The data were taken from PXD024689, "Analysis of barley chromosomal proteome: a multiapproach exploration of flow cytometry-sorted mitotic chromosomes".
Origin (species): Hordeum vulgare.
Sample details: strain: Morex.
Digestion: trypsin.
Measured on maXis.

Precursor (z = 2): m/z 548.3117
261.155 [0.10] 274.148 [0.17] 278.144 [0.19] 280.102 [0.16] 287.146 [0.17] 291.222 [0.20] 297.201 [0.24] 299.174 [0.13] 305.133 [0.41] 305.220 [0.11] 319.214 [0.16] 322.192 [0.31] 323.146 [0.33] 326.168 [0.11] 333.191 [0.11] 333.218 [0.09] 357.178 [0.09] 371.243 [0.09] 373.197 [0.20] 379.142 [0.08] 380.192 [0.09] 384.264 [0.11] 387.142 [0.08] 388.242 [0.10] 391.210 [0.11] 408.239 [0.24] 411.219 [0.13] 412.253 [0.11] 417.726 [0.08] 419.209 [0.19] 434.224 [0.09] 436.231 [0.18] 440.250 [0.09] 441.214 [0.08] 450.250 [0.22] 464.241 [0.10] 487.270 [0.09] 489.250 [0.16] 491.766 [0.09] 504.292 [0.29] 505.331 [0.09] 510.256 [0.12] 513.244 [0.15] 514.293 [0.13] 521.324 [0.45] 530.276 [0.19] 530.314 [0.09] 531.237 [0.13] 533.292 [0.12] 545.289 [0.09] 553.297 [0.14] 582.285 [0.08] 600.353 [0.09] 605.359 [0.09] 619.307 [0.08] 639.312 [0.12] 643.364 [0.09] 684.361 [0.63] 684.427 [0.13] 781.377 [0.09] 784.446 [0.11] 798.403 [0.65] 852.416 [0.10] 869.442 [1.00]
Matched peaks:
274.15: y4++
299.17: int. LAN
322.19: y2+
323.15: int. ANH
384.26: a4+
412.25: b4+
436.23: int. LANH
450.25: y3+
491.77: y8++
530.28: y4-NH3+
684.36: y5+
781.38: y6-NH3+
798.40: y6+
852.42: y7-NH3+
869.44: y7+
Hits:
  LLANHPQFR - confident, 99%
PTMs: none
Calculated monoisotopic mass: 1094.5985 Da
Neutral mass: 1094.609 Da
Order not fixed by the main ion series: F8-R9